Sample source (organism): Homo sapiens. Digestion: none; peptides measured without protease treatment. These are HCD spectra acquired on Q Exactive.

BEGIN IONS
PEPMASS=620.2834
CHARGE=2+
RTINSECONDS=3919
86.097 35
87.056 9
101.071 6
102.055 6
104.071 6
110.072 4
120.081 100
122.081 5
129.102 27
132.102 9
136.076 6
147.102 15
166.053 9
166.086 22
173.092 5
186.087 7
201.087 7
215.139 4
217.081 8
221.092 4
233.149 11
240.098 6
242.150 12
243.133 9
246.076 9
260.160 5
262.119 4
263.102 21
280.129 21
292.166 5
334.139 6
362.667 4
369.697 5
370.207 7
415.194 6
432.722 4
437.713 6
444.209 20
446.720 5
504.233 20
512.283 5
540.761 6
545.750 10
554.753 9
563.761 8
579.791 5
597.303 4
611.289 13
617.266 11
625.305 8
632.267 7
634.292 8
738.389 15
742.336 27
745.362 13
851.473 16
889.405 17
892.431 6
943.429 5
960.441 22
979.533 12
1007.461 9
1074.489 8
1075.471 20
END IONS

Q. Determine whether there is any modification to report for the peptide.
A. Negative.

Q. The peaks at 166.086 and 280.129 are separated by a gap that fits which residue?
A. The gap comes to 114.043. The residue that fits is asparagine (N), residue mass 114.043.

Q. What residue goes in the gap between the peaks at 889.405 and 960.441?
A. Spacing 71.036 -> alanine (A), residue mass 71.037.

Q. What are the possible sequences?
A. KEADPSNFANF (prob. 99%)

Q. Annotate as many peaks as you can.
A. 87.06: Imm-N; 102.06: Imm-E; 120.08: Imm-F; 166.09: y1; 262.12: y2-H2O; 263.10: y2-NH3; 280.13: y2; 334.14: y3-NH3; 362.67: b7-H2O++; 444.21: b4; 742.34: b7; 889.41: b8; 960.44: b9; 1074.49: b10